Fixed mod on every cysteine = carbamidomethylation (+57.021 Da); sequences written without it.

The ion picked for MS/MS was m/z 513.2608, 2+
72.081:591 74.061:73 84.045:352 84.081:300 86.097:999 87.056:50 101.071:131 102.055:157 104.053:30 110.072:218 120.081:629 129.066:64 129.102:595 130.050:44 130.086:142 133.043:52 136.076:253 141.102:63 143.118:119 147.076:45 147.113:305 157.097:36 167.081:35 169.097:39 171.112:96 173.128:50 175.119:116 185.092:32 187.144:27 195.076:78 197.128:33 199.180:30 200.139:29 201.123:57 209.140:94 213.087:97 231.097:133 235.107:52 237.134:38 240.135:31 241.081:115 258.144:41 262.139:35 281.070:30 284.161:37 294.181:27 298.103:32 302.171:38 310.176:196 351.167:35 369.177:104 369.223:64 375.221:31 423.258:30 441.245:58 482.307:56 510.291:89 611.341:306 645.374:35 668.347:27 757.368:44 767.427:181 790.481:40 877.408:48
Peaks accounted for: 72.081 immonium V; 74.061 immonium T; 84.045 immonium E-H2O; 84.081 immonium K-NH3; 86.097 immonium L/I; 102.055 a1; 129.102 y1-H2O; 130.086 y1-NH3; 136.076 immonium Y; 147.113 y1; 157.097 int. GV; 173.128 int. VT-CO; 201.123 int. VT; 231.097 a2; 240.135 int. GVT-H2O; 241.081 b2-H2O; 258.144 int. GVT; 284.161 int. TSL-H2O; 298.103 b3-H2O; 302.171 int. TSL; 310.176 y2; 423.258 y3; 510.291 y4; 611.341 y5; 767.427 y7
Peptide call: EEGVTSLYK (0.99)
Mods: none
Theoretical neutral mass: 1024.5077 Da
Precursor mass error: -0.6 ppm
Backbone bonds with an ion: 6 of 8
From protein: Mitochondrial carnitine/acylcarnitine carrier protein (Slc25a20, Q9Z2Z6)
Order not shown by the fragments: G3-V4

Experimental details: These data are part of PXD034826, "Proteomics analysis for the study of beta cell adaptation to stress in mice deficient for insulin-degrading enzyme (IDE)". Source species: Mus musculus. Recorded for this sample: strain: NOD; material: pancreatic islets. Enzyme: trypsin. The peptides were measured on timsTOF. Where isotope peaks gave a fragment's charge, it was converted to its singly charged m/z.